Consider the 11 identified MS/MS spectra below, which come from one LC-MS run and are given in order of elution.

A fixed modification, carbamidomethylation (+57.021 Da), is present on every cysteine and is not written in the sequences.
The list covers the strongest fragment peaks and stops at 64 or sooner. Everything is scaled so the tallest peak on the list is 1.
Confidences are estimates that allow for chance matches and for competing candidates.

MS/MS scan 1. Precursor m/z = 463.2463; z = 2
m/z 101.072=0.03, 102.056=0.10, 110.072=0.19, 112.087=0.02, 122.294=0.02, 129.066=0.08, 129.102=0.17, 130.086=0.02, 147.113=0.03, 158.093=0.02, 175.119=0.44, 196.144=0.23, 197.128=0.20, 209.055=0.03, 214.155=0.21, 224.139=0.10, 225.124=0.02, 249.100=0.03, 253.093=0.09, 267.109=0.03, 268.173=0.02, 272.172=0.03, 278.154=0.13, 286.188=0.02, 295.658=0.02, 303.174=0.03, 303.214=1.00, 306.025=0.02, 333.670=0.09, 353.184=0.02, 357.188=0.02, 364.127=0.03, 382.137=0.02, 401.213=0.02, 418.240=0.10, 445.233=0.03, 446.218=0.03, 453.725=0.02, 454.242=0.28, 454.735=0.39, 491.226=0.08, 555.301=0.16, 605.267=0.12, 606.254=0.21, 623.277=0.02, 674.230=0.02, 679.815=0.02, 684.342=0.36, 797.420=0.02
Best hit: QIEHDKR - confident
From protein: Rap1 GTPase-GDP dissociation stimulator 1 (RAP1GDS1, P52306); Taxon: Homo sapiens
Peak assignments:
- y2, 303.214
- y1, 175.119
- precursor-NH3(2+), 454.735
- y5, 684.342
- precursor-H2O(2+), 454.242
- b5-NH3, 606.254
- a2, 214.155
- imm(H), 110.072
- y4, 555.301
- y4(2+), 278.154
- b5-H2O, 605.267
- y3, 418.240
- b2-H2O, 224.139
- imm(E), 102.056
- y5-H2O(2+), 333.670
- internal HD, 253.093
- b4-NH3, 491.226
- internal EH, 267.109
- a1, 101.072
- internal EH-H2O, 249.100
- internal EHD-H2O, 364.127
- b5, 623.277
- b3-H2O, 353.184
- y1-NH3, 158.093
- internal EHD, 382.137
- y6, 797.420
- imm(R-NH3), 112.087
- y2-NH3, 286.188
- b2-NH3, 225.124
- y3-NH3, 401.213

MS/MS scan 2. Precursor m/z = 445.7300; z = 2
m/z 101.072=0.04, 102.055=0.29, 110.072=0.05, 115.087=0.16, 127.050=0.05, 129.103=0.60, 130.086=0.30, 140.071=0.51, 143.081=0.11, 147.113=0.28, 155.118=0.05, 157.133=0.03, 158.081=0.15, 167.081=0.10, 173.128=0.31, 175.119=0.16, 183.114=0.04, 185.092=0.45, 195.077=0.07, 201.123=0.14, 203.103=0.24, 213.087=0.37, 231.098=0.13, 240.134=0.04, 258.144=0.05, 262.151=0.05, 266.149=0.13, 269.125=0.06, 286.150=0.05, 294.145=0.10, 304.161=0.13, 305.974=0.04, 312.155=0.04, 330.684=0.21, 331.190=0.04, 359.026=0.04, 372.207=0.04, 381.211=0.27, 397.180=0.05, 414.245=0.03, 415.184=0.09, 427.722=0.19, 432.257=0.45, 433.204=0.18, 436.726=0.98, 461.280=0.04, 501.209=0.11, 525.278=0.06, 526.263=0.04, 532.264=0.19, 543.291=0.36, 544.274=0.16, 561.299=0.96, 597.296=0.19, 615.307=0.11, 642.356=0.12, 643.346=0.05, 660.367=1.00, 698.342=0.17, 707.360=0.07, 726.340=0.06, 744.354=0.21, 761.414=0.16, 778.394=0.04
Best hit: ETVEREK - fairly confident
From protein: Ezrin (EZR, P15311); Taxon: Homo sapiens
Peak assignments:
- y5, 660.367
- precursor-H2O(2+), 436.726
- y4, 561.299
- y1-H2O, 129.103
- y3, 432.257
- b2-H2O, 213.087
- y4-H2O, 543.291
- internal TV-CO, 173.128
- y1-NH3, 130.086
- a1, 102.055
- y1, 147.113
- y6(2+), 381.211
- a2, 203.103
- y5(2+), 330.684
- b6, 744.354
- b5-H2O, 597.296
- y4-NH3, 544.274
- y6, 761.414
- internal TV, 201.123
- b2, 231.098
- y5-H2O, 642.356
- b5, 615.307
- b6-H2O, 726.340
- internal ER, 286.150
- y5-NH3, 643.346
- y2-H2O, 258.144
- internal TV-H2O, 183.114
- y6-H2O(2+), 372.207
- b3-H2O, 312.155
- y3-H2O, 414.245

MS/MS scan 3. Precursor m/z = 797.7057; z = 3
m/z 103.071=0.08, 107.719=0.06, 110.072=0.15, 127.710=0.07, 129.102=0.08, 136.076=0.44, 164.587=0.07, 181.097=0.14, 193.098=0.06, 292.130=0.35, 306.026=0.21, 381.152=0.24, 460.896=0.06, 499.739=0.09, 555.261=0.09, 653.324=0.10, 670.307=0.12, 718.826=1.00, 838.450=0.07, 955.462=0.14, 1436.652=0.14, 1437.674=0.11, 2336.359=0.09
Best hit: YQVAIHQDPPDECGKTEFTR - fairly confident
From protein: Isoform ATE1-2 of Arginyl-tRNA--protein transferase 1 (ATE1, O95260-2); Taxon: Homo sapiens
Peak assignments:
- y12(2+), 718.826
- imm(Y), 136.076
- b2, 292.130
- internal HQD, 381.152
- imm(H), 110.072
- b8, 955.462
- y12, 1436.652
- y11(2+), 670.307
- y5, 653.324
- y8(2+), 499.739
- y9-H2O(2+), 555.261
- y7, 838.450

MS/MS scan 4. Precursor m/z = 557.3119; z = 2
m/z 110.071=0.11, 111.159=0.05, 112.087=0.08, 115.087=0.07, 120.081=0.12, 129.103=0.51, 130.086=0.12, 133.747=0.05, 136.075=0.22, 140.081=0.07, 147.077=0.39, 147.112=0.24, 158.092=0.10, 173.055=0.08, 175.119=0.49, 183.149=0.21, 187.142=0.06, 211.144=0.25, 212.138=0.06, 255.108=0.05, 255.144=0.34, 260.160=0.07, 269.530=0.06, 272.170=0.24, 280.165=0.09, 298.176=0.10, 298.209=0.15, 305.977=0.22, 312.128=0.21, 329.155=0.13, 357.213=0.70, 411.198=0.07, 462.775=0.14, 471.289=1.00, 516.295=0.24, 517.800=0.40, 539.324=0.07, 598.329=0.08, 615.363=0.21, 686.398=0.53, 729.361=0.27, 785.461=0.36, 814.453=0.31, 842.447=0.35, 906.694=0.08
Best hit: GDRVAVMLPR - confident
From protein: Acyl-coenzyme A synthetase ACSM2B, mitochondrial (ACSM2B, Q68CK6); Taxon: Homo sapiens
Peak assignments:
- y8(2+), 471.289
- y6, 686.398
- y1, 175.119
- y7, 785.461
- b8, 842.447
- y2-NH3, 255.144
- a8, 814.453
- b7, 729.361
- internal LP, 211.144
- y4, 516.295
- y2, 272.170
- b3-NH3, 312.128
- y5, 615.363
- internal LP-CO, 183.149
- y8-NH3(2+), 462.775
- b3, 329.155
- y1-NH3, 158.092
- b6, 598.329
- imm(R-NH3), 112.087
- b2, 173.055
- b4-NH3, 411.198

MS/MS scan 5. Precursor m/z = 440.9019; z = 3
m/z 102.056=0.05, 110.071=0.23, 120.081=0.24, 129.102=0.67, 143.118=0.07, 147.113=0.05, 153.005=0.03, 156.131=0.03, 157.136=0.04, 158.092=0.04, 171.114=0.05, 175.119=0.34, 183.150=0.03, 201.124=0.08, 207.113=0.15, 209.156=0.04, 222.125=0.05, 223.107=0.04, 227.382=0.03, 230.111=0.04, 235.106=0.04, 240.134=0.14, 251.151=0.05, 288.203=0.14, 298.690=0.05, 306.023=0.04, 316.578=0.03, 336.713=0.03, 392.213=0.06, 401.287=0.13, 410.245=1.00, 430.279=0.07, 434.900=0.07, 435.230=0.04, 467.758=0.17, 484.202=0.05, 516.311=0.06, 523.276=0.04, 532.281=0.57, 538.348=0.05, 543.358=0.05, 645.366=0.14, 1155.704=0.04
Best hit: EKEDFRDLIR - confident
From protein: NEDD8-activating enzyme E1 regulatory subunit (NAE1, Q13564); Taxon: Homo sapiens
Peak assignments:
- y6(2+), 410.245
- y8(2+), 532.281
- y1, 175.119
- imm(F), 120.081
- y7(2+), 467.758
- b2-H2O, 240.134
- y2, 288.203
- y3, 401.287
- precursor-H2O(3+), 434.900
- y4, 516.311
- b4-H2O, 484.202
- a1, 102.056
- precursor-NH3(3+), 435.230
- y1-NH3, 158.092
- y8-H2O(2+), 523.276
- y5(2+), 336.713

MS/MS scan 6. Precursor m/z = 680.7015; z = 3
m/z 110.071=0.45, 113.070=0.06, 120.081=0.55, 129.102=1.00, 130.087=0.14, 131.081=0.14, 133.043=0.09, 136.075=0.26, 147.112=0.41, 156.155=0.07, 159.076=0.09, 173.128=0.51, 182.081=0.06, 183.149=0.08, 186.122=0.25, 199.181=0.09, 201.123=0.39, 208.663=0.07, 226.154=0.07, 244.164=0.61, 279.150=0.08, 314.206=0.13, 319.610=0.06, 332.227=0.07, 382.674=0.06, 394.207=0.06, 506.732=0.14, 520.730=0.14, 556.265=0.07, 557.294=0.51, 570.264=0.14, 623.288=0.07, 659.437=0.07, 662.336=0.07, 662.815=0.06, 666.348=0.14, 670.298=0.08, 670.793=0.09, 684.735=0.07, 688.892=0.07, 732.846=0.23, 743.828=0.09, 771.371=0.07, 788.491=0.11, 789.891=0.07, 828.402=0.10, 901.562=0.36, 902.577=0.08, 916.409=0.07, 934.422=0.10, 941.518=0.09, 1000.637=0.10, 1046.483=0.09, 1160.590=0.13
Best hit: GTNDMKQQHVIETLIGKK - fairly confident
From protein: T-complex protein 1 subunit epsilon (CCT5, P48643); Taxon: Homo sapiens
Peak assignments:
- y1-H2O, 129.102
- imm(H), 110.071
- y1, 147.112
- y8, 901.562
- b13-H2O(2+), 732.846
- b9(2+), 520.730
- a2, 131.081
- y1-NH3, 130.087
- b10(2+), 570.264
- y7, 788.491
- y9, 1000.637
- y16(2+), 941.518
- b2, 159.076
- y6, 659.437
- y3, 332.227
- y12-NH3(2+), 688.892
- b14-NH3(2+), 789.891

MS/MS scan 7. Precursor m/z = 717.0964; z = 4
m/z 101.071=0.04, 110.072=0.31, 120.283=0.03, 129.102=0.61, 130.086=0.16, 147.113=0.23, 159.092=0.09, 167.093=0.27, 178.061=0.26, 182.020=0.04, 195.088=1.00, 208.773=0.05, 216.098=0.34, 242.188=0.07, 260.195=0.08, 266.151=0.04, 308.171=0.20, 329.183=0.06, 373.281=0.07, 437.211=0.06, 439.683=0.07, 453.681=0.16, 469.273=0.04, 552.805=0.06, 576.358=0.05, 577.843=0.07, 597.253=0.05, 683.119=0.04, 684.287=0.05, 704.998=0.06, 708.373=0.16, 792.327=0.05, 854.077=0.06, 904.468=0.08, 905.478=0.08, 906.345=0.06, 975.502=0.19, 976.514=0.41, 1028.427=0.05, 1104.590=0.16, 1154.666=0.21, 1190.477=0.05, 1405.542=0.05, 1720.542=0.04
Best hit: GHIEDCGHWTQM(ox)DKPTEVNQILIK - fairly confident
From protein: Bifunctional epoxide hydrolase 2 (EPHX2, P34913); Taxon: Homo sapiens
Peak assignments:
- b2, 195.088
- y1-H2O, 129.102
- imm(H), 110.072
- a2, 167.093
- y1, 147.113
- y10, 1154.666
- b3, 308.171
- y1-NH3, 130.086
- b8(2+), 453.681
- imm(W), 159.092
- y2, 260.195
- y2-H2O, 242.188
- y3, 373.281
- y10(2+), 577.843
- b4, 437.211
- b8, 906.345
- imm(Q), 101.071

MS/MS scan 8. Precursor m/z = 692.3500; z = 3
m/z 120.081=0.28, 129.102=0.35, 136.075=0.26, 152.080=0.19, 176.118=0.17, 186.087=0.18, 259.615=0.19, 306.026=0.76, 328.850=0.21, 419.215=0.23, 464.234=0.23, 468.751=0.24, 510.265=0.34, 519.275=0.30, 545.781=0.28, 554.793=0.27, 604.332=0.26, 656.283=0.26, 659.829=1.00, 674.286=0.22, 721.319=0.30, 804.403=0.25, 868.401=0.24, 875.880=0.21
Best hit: VVDTRHEVTAVFAADAM(ox)AR - fairly confident
From protein: 2-hydroxyacyl-CoA lyase 2 (ILVBL, A1L0T0); Taxon: Homo sapiens
Peak assignments:
- b9-H2O(2+), 510.265
- b9(2+), 519.275
- imm(F), 120.081
- b10(2+), 554.793
- b11(2+), 604.332
- y8-CH4SO, 804.403
- y8, 868.401
- b8(2+), 468.751
- y4, 464.234
- b7(2+), 419.215

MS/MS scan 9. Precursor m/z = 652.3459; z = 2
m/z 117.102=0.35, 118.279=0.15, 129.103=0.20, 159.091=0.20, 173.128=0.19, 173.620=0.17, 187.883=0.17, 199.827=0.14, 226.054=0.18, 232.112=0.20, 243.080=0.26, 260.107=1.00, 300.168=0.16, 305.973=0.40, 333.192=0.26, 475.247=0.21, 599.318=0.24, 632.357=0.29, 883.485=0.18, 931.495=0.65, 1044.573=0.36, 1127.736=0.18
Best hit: VCIGLEWLWK - fairly confident
From protein: Choline dehydrogenase, mitochondrial (CHDH, Q8NE62); Taxon: Homo sapiens
Peak assignments:
- b2, 260.107
- y7, 931.495
- y4, 632.357
- y2, 333.192
- y1-H2O, 129.103
- imm(W), 159.091
- a2, 232.112
- internal WL, 300.168

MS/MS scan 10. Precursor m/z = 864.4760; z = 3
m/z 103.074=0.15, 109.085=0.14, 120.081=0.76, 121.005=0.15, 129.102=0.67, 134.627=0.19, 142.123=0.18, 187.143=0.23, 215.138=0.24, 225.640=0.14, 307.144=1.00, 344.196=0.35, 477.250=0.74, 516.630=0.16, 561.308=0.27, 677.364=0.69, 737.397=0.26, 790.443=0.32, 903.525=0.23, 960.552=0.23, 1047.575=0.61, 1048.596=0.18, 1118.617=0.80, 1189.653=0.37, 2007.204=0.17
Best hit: LTFAQLKEEVDKAASGLLSIGLCK - fairly confident
From protein: Medium-chain acyl-CoA ligase ACSF2, mitochondrial (ACSF2, Q96CM8); Taxon: Homo sapiens
Peak assignments:
- y2, 307.144
- y11, 1118.617
- imm(F), 120.081
- y4, 477.250
- y6, 677.364
- y1-H2O, 129.102
- y10, 1047.575
- y12, 1189.653
- b3-H2O, 344.196
- y7, 790.443
- b5, 561.308
- b13(2+), 737.397
- b2, 215.138
- a2, 187.143
- y9, 960.552
- y8, 903.525

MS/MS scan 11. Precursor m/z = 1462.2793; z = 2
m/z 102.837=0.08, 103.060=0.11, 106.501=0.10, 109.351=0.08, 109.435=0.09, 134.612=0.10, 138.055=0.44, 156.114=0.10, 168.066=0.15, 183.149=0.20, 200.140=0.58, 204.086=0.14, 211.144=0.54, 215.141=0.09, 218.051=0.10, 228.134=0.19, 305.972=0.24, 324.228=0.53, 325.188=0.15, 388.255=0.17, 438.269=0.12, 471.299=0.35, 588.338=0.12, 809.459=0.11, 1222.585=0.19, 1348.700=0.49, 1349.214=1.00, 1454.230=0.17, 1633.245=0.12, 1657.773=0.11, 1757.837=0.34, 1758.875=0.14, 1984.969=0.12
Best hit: NIPLLFLQNITGFMVGREYEAEGIAK - fairly confident
From protein: Methylcrotonoyl-CoA carboxylase beta chain, mitochondrial (MCCC2, Q9HCC0); Taxon: Homo sapiens
Peak assignments:
- y24(2+) 13C, 1349.214
- a2, 200.140
- internal IPL, 324.228
- y24(2+), 1348.700
- y16, 1757.837
- b2, 228.134
- y11, 1222.585
- y4, 388.255
- b3, 325.188
- b4, 438.269
- y18, 1984.969
- y6, 588.338

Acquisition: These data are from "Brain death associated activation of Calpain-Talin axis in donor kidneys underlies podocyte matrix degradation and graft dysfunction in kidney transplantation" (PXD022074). Taxonomy: Homo sapiens. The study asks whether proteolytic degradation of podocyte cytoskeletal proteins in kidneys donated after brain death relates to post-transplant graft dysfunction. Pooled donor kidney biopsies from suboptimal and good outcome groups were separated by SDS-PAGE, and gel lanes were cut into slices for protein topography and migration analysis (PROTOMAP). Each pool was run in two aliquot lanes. The sample: run type: fraction series; material: kidney cortex biopsy, pooled; fraction: gel slice 12. Proteins were proteolysed with trypsin. Recorded on Q Exactive HF.